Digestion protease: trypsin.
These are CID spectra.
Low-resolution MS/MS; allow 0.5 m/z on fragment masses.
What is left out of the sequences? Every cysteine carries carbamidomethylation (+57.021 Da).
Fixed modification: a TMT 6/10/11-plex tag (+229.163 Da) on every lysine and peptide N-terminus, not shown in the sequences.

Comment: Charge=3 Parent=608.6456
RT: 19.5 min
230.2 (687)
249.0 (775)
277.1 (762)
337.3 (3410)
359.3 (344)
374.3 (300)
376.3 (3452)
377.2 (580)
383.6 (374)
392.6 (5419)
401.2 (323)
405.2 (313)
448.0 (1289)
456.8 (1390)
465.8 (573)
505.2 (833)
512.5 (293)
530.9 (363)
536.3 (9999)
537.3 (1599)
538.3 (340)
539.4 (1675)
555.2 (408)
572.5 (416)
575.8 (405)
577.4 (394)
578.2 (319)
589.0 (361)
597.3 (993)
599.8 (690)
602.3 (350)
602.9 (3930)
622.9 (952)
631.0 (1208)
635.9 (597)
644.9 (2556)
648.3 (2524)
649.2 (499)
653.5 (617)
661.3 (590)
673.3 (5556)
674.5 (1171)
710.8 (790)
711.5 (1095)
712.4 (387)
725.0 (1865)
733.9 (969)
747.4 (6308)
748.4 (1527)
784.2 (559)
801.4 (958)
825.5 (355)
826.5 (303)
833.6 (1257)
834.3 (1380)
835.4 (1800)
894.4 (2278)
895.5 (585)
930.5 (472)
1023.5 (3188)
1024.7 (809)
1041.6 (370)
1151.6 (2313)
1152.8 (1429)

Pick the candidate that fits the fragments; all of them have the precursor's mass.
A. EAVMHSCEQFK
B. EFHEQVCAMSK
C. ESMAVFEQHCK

Answer: C
Matched b and y ion counts: 4 for A, 4 for B and 19 for C.

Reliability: almost certain
Annotation: {"536.3": "y2", "747.4": "b5", "673.3": "y3", "602.9": "p-H2O+++", "376.3": "y1", "337.3": "y3++", "1023.5": "b7", "644.9": "b9++", "648.3": "b4", "1151.6": "b8", "894.4": "b6", "725.0": "b10++", "539.4": "y6++", "537.3": "y2 M+1", "748.4": "b5 M+1", "1152.8": "b8 M+1", "456.8": "y5-H2O++", "448.0": "b6++", "674.5": "y3 M+1", "801.4": "y4", "1024.7": "b7 M+1", "635.9": "b9-H2O++", "895.5": "b6 M+1", "377.2": "y1 M+1", "465.8": "y5++", "649.2": "b4 M+1", "930.5": "y5", "577.4": "b3", "589.0": "y7++", "401.2": "y4++", "374.3": "b5++"}